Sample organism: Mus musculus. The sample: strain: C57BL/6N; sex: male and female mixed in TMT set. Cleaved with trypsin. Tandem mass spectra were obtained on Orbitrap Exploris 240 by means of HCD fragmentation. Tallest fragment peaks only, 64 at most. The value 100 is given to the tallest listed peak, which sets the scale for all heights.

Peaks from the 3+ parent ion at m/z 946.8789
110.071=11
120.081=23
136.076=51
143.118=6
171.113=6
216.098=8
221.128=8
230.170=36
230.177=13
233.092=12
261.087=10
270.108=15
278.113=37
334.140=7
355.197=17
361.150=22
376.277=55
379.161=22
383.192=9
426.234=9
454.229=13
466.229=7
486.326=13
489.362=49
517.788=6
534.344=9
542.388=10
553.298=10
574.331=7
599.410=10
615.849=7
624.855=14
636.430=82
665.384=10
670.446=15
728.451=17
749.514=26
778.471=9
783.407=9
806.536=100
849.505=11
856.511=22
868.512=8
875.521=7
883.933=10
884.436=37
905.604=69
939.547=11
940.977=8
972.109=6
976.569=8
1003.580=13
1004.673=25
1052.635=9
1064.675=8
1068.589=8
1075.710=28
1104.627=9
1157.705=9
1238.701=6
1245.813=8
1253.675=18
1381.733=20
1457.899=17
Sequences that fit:
1. YNTFGEALK[+229.1629]QPDGIAVVGIFLK[+229.1629] (prob. 99%)
Mods: a TMT 6/10/11-plex tag on K9 and a TMT 6/10/11-plex tag on K22
Calculated mass: 2837.6097 Da
Mass error: +1.8 ppm
Backbone bonds with an ion: 14 of 21
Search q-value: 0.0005
Protein match: Carbonic anhydrase 3 (Ca3, P16015)
Taxon: Mus musculus
Precursor neutral mass: 2837.615 Da
Assigned peaks:
* 120.081 = imm F
* 136.076 = imm Y
* 143.118 = int(GI-28)
* 171.113 = int(GI)
* 216.098 = int(NT)
* 230.170 = whole tag
* 261.087 = b2-17
* 270.108 = int(PDG)
* 278.113 = b2
* 334.140 = int(FGE)
* 361.150 = b3-18
* 376.277 = y1
* 379.161 = b3
* 383.192 = int(PDGI)
* 454.229 = int(PDGIA)
* 486.326 = int(K[+229.1629]Q)
* 489.362 = y2
* 542.388 = int(ALK[+229.1629])
* 553.298 = int(PDGIAV)
* 599.410 = int(LK[+229.1629]Q)
* 636.430 = y3
* 670.446 = int(ALK[+229.1629]Q)
* 749.514 = y4
* 806.536 = y5
* 905.604 = y6
* 972.109 = y14^2
* 1004.673 = y7
* 1075.710 = y8
* 1245.813 = y10
* 1253.675 = b9
* 1381.733 = b10
* 1457.899 = y12